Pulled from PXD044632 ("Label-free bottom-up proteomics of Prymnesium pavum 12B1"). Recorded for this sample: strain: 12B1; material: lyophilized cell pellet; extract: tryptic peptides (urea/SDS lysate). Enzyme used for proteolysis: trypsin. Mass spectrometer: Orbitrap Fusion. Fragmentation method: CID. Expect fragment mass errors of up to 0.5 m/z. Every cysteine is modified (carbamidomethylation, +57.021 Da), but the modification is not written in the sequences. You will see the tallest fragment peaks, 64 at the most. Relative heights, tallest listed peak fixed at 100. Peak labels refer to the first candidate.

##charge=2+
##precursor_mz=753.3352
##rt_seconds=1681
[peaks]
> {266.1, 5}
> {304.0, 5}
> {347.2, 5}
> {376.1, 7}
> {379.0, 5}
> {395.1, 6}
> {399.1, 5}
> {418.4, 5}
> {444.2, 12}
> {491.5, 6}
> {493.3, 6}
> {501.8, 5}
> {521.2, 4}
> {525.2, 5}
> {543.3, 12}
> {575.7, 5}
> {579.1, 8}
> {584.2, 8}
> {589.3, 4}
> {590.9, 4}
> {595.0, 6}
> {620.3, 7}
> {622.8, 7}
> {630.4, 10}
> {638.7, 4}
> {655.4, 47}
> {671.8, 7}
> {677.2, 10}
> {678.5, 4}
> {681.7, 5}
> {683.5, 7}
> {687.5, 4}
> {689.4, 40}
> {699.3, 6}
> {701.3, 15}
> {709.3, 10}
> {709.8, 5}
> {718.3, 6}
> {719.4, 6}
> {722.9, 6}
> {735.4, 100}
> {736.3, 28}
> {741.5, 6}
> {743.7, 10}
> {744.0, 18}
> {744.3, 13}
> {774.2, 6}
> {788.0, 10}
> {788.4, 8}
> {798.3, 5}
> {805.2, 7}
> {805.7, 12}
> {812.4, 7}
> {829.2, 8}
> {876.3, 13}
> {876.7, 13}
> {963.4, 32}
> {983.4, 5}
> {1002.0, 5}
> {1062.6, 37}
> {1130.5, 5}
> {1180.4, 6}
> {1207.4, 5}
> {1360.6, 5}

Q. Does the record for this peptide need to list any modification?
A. Negative.

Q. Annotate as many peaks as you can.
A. y3 = 376.1, y6 = 677.2, y7 = 805.2, y8 = 876.3, y9 = 963.4, y10 = 1062.6, b5 = 444.2, b6 = 543.3, b7 = 630.4, b8 = 701.3, b12 = 1130.5, y5-NH3 = 589.3, y7-NH3 = 788.4, b6-H2O = 525.2, b8-H2O = 683.5, b9-NH3 = 812.4, precursor-H2O^2 = 744.3

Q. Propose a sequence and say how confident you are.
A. SGAEVVSAQADDDNK (prob. 0.99)

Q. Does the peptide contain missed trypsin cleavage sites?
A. There are none.

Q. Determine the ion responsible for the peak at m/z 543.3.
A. Assignment for m/z 543.3: b6, i.e. the first 6 residues (SGAEVV), charge 1+.